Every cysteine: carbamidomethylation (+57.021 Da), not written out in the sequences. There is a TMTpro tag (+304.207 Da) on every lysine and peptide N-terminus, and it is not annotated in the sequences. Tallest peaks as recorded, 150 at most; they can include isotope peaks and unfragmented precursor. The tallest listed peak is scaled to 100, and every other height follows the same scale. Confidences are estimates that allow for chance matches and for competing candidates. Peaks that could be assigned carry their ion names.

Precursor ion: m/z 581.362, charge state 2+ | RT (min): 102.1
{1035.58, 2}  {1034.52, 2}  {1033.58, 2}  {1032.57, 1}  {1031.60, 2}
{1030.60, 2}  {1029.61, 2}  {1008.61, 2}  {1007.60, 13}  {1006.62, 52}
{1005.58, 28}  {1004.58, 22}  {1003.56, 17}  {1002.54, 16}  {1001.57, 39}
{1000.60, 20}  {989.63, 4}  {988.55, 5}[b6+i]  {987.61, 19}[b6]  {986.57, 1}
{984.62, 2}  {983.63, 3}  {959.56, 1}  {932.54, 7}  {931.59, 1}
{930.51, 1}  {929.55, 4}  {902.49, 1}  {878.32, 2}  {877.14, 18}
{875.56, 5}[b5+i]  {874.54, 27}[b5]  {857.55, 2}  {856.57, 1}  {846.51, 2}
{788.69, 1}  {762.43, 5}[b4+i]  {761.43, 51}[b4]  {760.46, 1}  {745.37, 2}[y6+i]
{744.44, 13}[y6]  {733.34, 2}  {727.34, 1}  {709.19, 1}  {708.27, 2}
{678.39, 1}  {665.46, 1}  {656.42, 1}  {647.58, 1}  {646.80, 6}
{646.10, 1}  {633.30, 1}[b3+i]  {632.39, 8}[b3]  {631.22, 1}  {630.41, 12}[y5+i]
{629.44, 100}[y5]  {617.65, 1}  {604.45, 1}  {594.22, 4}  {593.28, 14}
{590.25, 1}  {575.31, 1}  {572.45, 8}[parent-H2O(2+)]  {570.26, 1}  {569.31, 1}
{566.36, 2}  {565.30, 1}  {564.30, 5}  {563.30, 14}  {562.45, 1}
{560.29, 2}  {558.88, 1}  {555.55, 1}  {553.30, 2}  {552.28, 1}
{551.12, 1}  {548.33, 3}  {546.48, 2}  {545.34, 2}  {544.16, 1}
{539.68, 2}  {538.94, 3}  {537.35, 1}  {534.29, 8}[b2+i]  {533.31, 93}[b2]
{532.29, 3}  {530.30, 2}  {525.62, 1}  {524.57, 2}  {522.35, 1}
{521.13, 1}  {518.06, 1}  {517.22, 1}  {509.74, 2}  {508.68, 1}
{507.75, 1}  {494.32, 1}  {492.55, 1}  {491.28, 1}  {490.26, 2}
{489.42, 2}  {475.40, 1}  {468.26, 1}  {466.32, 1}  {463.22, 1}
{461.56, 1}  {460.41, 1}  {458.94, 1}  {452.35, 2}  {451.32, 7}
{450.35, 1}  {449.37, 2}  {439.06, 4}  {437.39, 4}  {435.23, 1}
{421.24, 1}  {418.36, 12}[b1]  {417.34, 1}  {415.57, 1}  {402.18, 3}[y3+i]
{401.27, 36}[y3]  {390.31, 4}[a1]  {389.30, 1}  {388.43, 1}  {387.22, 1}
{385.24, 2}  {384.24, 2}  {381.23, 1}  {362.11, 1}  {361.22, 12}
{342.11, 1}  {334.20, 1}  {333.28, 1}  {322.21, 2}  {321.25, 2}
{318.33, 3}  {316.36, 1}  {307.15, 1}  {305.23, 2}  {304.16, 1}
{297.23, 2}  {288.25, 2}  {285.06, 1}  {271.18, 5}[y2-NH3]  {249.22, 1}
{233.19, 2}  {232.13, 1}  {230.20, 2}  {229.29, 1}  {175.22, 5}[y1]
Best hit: IDVEILR (confidence 99%)
Modifications: only the fixed ones | Matched intensity: 48% | Bonds covered: 6 of 6 | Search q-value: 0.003 | From protein: Desmocollin-1 (DSC1, Q08554) | Location: 368-374 | Protein's organism: Homo sapiens | Residues the ladder does not order: none

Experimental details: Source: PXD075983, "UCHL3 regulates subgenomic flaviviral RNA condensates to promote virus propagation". The sample is from Homo sapiens. Proteins were cut into peptides with trypsin. Fragment spectra were generated by CID and measured on Q Exactive HF. The fragment scans are low resolution (about ±0.5 m/z).